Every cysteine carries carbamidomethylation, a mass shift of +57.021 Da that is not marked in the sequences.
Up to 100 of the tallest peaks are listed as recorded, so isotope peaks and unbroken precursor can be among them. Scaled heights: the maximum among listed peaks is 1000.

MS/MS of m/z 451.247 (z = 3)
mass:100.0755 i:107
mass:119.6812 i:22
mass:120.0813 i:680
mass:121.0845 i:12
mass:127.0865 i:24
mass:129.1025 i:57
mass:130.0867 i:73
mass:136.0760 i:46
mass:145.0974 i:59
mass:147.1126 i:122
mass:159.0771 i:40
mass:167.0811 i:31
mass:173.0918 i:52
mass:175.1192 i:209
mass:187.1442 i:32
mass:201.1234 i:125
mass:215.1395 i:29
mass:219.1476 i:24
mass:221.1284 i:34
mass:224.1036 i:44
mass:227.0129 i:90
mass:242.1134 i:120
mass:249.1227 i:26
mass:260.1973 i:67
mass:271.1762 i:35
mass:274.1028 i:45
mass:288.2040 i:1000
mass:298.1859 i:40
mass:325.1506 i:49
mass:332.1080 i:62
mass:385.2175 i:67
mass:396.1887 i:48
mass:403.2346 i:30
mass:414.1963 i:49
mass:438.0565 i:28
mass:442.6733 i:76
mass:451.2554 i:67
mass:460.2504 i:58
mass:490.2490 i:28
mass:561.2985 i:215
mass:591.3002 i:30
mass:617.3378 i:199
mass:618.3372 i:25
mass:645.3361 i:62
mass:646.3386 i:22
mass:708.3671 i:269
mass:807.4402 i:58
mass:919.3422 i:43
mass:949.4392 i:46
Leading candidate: ATGTTIVFTGDIR (almost certain)
Modified residues: none
Molecular formula: C59H98N16O20
Source protein: Uncharacterized protein (HMPREF9195_01905, A0AA87TEF7)
Position in protein: 86-98
Precursor neutral mass: 1350.719 Da
Interpreted peaks:
- y2, 288.2040
- imm. F, 120.0813
- y6, 708.3671
- y5, 561.2985
- y1, 175.1192
- y3-H2O, 385.2175
- a2, 145.0974
- y7, 807.4402
- y4, 460.2504
- b2, 173.0918
- b5-H2O, 414.1963
- int(TGD), 274.1028
- int(TG), 159.0771
- y2-NH3, 271.1762
- int(FT-CO), 221.1284
- int(TI-CO), 187.1442
- y3, 403.2346
- int(TI), 215.1395
- int(FT), 249.1227
- imm. F isotope, 121.0845

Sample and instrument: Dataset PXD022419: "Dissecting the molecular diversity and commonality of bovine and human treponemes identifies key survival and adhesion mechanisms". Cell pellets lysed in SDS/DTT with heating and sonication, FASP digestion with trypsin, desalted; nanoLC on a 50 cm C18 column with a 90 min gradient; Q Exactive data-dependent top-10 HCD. Sample conditions: material: cell pellet. Enzymatic digestion was performed using trypsin. Tandem mass spectra were obtained on Q Exactive.